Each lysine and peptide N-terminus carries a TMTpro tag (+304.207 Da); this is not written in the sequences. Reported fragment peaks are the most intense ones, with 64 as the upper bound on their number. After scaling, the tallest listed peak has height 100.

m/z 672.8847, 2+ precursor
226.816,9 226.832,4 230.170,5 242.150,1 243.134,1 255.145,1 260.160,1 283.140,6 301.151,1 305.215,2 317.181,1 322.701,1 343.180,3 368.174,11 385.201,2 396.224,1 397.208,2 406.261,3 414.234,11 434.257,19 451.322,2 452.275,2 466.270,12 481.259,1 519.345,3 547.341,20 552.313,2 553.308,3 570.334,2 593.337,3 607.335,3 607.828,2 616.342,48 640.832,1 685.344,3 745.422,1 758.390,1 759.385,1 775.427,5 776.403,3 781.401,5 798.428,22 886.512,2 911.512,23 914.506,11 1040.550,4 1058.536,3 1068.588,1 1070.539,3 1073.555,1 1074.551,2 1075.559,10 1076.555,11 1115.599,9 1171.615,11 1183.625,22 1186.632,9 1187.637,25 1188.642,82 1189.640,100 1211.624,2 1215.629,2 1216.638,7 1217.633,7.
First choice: EIPMRPGQL (0.99)
Elemental formula: C53[13C]7H102N14[15N]2O16S
Calculated monoisotopic mass: 1343.7556 Da
Precursor error: -0.6 ppm
Share of listed intensity explained: 28%
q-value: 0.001
Observed mass: 1343.755 Da
Cleavage: one end was not made by the enzyme
Fragment assignments:
| m/z | ion |
|---|---|
| 911.512 | y8 |
| 798.428 | y7 |
| 547.341 | b2 |
| 434.257 | b1 |
| 466.270 | b5^2 |
| 414.234 | y4 |
| 914.506 | b5-NH3 |
| 283.140 | internal PGQ |
| 781.401 | y7-NH3 |
| 775.427 | b4 |
| 553.308 | y5-NH3 |
| 519.345 | a2 |
| 406.261 | a1 |
| 607.335 | b8^2 |
| 397.208 | y4-NH3 |
| 305.215 | cleaved tag |
| 385.201 | internal PMR |
| 570.334 | y5 |
| 317.181 | y3 |
| 1068.588 | b7-NH3 |
| 242.150 | y2-H2O |
| 396.224 | y4-H2O |
| 260.160 | y2 |
| 243.134 | y2-NH3 |

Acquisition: Digestion protease: trypsin. Source instrument: Orbitrap Fusion Lumos.